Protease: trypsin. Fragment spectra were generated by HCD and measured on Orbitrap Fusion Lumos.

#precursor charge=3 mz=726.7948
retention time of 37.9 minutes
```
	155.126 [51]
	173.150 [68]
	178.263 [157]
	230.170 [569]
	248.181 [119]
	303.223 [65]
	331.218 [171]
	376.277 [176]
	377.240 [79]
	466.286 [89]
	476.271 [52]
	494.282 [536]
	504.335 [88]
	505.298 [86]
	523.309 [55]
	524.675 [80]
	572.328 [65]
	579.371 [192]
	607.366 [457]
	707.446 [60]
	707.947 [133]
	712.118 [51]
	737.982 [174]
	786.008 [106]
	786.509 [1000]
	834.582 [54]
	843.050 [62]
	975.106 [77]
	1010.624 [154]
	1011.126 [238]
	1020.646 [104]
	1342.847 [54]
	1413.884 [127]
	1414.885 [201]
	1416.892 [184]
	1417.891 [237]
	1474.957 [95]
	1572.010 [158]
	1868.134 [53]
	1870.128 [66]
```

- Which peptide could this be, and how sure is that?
  [+229.1629]-TYIPPK[+229.1629]GETK[+229.1629]K[+229.1629]
ID confidence: 99%

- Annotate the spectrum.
  230.17 intact tag
303.22 a1
331.22 b1
376.28 y1
466.29 a2
476.27 b2-H2O
494.28 b2
524.68 y8+++
579.37 a3
607.37 b3
737.98 y7++
786.51 y8++
834.58 y3
843.05 y9++
1020.65 y5
1474.96 y7
1572.01 y8